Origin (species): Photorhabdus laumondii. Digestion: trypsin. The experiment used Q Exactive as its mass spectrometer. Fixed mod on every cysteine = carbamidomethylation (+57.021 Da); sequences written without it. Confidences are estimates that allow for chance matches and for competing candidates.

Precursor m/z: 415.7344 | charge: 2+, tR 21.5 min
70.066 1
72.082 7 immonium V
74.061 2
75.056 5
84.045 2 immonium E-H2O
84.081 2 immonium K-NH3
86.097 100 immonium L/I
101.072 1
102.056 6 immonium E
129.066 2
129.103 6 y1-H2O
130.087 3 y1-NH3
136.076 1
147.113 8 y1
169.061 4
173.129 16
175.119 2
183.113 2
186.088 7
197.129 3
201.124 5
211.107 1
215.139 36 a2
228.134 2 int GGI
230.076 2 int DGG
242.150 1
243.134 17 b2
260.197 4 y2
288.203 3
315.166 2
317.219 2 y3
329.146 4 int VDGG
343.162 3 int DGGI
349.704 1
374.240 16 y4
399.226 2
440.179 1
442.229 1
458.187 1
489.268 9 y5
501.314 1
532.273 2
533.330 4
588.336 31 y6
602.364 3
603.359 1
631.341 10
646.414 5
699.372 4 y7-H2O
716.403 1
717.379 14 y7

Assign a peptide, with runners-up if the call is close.
LEVDGGIK (confident)

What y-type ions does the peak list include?
y1, y2, y3, y4, y5, y6 and y7.